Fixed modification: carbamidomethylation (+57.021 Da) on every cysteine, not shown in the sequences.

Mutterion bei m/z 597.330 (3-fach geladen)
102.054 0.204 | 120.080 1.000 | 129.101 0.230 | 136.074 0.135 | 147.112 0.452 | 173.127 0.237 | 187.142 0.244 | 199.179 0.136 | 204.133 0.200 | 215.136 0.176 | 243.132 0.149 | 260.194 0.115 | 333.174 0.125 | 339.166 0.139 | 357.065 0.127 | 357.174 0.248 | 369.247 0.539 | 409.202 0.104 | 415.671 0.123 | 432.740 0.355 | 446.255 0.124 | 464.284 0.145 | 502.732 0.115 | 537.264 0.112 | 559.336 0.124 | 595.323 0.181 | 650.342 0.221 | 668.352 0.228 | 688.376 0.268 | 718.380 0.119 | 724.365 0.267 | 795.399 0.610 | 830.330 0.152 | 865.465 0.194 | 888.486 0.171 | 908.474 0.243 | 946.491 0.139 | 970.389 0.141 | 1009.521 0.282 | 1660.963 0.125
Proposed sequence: QDLPTIITLAEMGFLK
Estimated probability: 0.99
Alternative assignments: none
Chemical formula: C82H136N18O24S; Theoretical neutral mass: 1788.9696 Da; Explained intensity: 61%; Stretches of unproven order: Q1-L3, P4-I6
Identified fragments:
120.080: imm. F
795.399: y7
147.112: y1
1009.521: y9
724.365: y6
357.174: b3
187.142: internal TI-28
908.474: y8
129.101: y1-18
668.352: b6
650.342: b6-18
102.054: imm. E
204.133: y3^2
865.465: b8-17
595.323: y5
215.136: internal TI
464.284: y4
339.166: b3-18
260.194: y2
537.264: b5-18

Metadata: The specimen is from Marchantia polymorpha. Experimental condition: run type: fraction series; material: thallus with rhizoids; pooled conditions: Tak-1, Tak-2, Mpfer-1, Mpmri-1; extract: strong cation exchange fractionation; fraction: SCX fraction 8. Proteolysis was carried out with trypsin. The instrument in this experiment was Q Exactive Plus; ions were fragmented by HCD.